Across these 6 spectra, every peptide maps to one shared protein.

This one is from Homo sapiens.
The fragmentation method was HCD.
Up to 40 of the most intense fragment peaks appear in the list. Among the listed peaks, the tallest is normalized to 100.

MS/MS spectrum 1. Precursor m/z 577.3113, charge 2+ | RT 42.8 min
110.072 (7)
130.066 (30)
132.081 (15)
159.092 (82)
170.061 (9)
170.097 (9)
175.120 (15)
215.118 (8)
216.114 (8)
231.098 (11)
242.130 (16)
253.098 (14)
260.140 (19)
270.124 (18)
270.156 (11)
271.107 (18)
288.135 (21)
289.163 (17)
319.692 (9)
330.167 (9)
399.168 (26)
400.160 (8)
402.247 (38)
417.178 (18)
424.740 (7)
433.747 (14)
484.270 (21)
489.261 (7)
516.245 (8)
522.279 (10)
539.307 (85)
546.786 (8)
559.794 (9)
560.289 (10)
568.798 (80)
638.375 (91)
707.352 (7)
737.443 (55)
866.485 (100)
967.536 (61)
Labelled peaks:
| m/z | ion |
|---|---|
| 175.120 | y1 +R |
| 289.163 | y2 +N |
| 402.247 | y3 +I |
| 539.307 | y4 +H |
| 270.156 | y4++ |
| 638.375 | y5 +V |
| 319.692 | y5++ |
| 737.443 | y6 +V |
| 866.485 | y7 +E |
| 433.747 | y7++ |
| 967.536 | y8 +T |
| 484.270 | y8++ |
| 288.135 | b2 +WT |
| 417.178 | b3 +E |
| 516.245 | b4 +V |
| 522.279 | y4-NH3 |
| 424.740 | y7-H2O++ |
| 270.124 | b2-H2O |
| 399.168 | b3-H2O |
| 260.140 | a2 |
| 568.798 | p-NH3++ |
| 231.098 | internal-TE |
| 330.167 | internal-TEV |
| 110.072 | imm. H |
| 159.092 | imm. W |
Sequence: WTEVVHINR
Confidence: near certain, 99%
Other contenders: nothing close

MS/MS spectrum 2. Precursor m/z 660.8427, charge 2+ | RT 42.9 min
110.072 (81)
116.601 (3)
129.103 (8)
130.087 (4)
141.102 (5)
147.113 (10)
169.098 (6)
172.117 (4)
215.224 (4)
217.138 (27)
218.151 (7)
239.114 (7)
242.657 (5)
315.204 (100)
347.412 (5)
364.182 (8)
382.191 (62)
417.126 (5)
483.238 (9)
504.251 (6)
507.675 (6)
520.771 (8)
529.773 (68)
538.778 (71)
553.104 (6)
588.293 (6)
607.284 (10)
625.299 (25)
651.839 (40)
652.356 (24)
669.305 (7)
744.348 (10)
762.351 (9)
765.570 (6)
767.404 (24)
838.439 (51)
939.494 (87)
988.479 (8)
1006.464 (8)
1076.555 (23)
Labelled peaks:
| m/z | ion |
|---|---|
| 147.113 | y1 +K |
| 218.151 | y2 +A |
| 315.204 | y3 +P |
| 767.404 | y7 |
| 838.439 | y8 +A |
| 939.494 | y9 +T |
| 1076.555 | y10 +H |
| 538.778 | y10++ |
| 382.191 | b3 +MLH |
| 483.238 | b4 +T |
| 669.305 | b6 +AD |
| 1006.464 | b9 +ISH |
| 129.103 | y1-H2O |
| 130.087 | y1-NH3 |
| 529.773 | y10-H2O++ |
| 364.182 | b3-H2O |
| 988.479 | b9-H2O |
| 217.138 | a2 |
| 651.839 | p-H2O++ |
| 141.102 | internal-PA-CO |
| 169.098 | internal-PA |
| 239.114 | internal-HT |
| 110.072 | imm. H |
Sequence: MLHTADISHPAK
Confidence: near certain, 99%
Other contenders: nothing close

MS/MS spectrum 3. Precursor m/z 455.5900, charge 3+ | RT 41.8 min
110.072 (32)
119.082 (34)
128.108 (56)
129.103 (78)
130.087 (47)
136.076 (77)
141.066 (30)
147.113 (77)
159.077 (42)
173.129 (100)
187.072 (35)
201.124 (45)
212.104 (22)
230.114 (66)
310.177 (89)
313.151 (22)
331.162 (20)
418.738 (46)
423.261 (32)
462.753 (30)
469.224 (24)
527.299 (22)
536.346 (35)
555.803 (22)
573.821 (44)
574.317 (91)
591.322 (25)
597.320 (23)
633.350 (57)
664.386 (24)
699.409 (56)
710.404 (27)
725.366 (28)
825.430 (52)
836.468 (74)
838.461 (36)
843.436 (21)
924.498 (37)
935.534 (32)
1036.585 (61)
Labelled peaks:
| m/z | ion |
|---|---|
| 147.113 | y1 +K |
| 310.177 | y2 +Y |
| 423.261 | y3 +L |
| 536.346 | y4 +L |
| 699.409 | y5 +Y |
| 836.468 | y6 +H |
| 418.738 | y6++ |
| 935.534 | y7 +V |
| 1036.585 | y8 +T |
| 633.350 | y10++ +TQ |
| 201.124 | b2 +VT |
| 129.103 | y1-H2O |
| 130.087 | y1-NH3 |
| 573.821 | y9-H2O++ |
| 574.317 | y9-NH3++ |
| 924.498 | b8-H2O |
| 462.753 | b8-H2O++ |
| 173.129 | a2 |
| 212.104 | internal-TQ-H2O |
| 230.114 | internal-TQ |
| 313.151 | internal-TQT-H2O |
| 331.162 | internal-TQT |
| 527.299 | internal-HYLL |
| 110.072 | imm. H |
| 136.076 | imm. Y |
Sequence: VTQTVHYLLYK
Confidence: near certain, 99%
Other contenders: nothing close

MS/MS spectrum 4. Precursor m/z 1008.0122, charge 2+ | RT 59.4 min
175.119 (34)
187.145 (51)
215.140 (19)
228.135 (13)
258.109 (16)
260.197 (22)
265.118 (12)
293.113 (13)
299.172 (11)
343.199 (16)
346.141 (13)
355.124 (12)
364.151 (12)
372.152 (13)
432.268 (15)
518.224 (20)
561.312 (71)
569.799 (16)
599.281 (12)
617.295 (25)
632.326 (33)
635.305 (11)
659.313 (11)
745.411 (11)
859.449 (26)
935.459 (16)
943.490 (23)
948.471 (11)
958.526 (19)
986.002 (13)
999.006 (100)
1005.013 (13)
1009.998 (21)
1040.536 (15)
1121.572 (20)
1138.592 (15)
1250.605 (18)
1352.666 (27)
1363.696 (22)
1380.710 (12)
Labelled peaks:
| m/z | ion |
|---|---|
| 175.119 | y1 +R |
| 432.268 | y3 +TR |
| 561.312 | y4 +E |
| 1138.592 | y9 |
| 569.799 | y9++ |
| 1380.710 | y11 +LE |
| 943.490 | y16++ |
| 293.113 | b2 +EY |
| 364.151 | b3 +A |
| 635.305 | b6 +ATV |
| 659.313 | y5-NH3 |
| 935.459 | y7-NH3 |
| 1121.572 | y9-NH3 |
| 1250.605 | y10-NH3 |
| 1363.696 | y11-NH3 |
| 346.141 | b3-H2O |
| 518.224 | b5-H2O |
| 617.295 | b6-H2O |
| 265.118 | a2 |
| 999.006 | p-H2O++ |
| 343.199 | internal-AATV |
Sequence: EYAATVLESVYIDETRR
Confidence: near certain, 99%
Other contenders: nothing close

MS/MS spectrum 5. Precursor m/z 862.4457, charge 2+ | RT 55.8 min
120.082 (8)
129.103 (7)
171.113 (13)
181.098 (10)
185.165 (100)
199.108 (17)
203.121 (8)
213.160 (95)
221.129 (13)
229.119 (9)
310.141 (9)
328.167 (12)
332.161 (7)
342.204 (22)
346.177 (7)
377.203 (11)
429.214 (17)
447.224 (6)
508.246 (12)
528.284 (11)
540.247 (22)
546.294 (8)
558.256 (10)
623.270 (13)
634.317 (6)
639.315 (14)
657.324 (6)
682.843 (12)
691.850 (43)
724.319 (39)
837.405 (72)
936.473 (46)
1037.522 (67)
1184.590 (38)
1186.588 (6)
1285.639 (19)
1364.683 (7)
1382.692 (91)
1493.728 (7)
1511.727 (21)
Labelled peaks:
| m/z | ion |
|---|---|
| 377.203 | y3 +TEK |
| 508.246 | y4 +M |
| 623.270 | y5 +D |
| 724.319 | y6 +T |
| 837.405 | y7 +L |
| 936.473 | y8 +V |
| 1037.522 | y9 +T |
| 1184.590 | y10 +F |
| 1285.639 | y11 +T |
| 1382.692 | y12 +P |
| 691.850 | y12++ |
| 1511.727 | y13 +E |
| 213.160 | b2 +IV |
| 342.204 | b3 +E |
| 129.103 | y1-H2O |
| 634.317 | y11-H2O++ |
| 1364.683 | y12-H2O |
| 682.843 | y12-H2O++ |
| 1493.728 | y13-H2O |
| 185.165 | a2 |
| 171.113 | internal-PT-CO |
| 181.098 | internal-PT-H2O |
| 199.108 | internal-PT |
| 229.119 | internal-VE |
| 328.167 | internal-PTF-H2O |
| 346.177 | internal-PTF |
| 447.224 | internal-PTFT |
| 546.294 | internal-PTFTV |
| 120.082 | imm. F |
Sequence: IVEPTFTVLTDMTEK
Confidence: near certain, 99%
Other contenders: nothing close

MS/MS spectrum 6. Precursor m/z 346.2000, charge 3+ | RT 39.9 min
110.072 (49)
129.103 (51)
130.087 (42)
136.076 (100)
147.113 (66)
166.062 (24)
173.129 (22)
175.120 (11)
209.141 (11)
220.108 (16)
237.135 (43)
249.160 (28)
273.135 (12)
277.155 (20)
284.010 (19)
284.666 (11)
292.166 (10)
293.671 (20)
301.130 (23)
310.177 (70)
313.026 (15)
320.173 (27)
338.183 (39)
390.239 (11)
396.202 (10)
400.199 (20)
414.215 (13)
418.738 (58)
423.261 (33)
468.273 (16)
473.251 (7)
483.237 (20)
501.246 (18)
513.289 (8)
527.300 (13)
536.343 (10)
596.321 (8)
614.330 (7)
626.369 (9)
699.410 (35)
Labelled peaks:
| m/z | ion |
|---|---|
| 147.113 | y1 +K |
| 310.177 | y2 +Y |
| 423.261 | y3 +L |
| 536.343 | y4 +L |
| 699.410 | y5 +Y |
| 418.738 | y6++ +H |
| 468.273 | y7++ +V |
| 338.183 | b3 +TVH |
| 501.246 | b4 +Y |
| 614.330 | b5 +L |
| 129.103 | y1-H2O |
| 130.087 | y1-NH3 |
| 292.166 | y2-H2O |
| 320.173 | b3-H2O |
| 483.237 | b4-H2O |
| 596.321 | b5-H2O |
| 173.129 | a2 |
| 473.251 | a4 |
| 209.141 | internal-VH-CO |
| 237.135 | internal-VH |
| 249.160 | internal-YL-CO |
| 273.135 | internal-HY-CO |
| 277.155 | internal-YL |
| 301.130 | internal-HY |
| 390.239 | internal-YLL |
| 400.199 | internal-VHY |
| 414.215 | internal-HYL |
| 527.300 | internal-HYLL |
| 110.072 | imm. H |
| 136.076 | imm. Y |
Sequence: TVHYLLYK
Confidence: near certain, 99%
Other contenders: nothing close

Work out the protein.
Dual specificity calcium/calmodulin-dependent 3',5'-cyclic nucleotide phosphodiesterase 1C (PDE1C, Q14123).

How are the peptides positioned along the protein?
EYAATVLESVYIDETRR (66-82), VTQTVHYLLYK (236-246), TVHYLLYK (239-246), MLHTADISHPAK (371-382), IVEPTFTVLTDMTEK (434-448), WTEVVHINR (510-518).

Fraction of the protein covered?
The protein has 709 residues and they cover 64 of them (9%).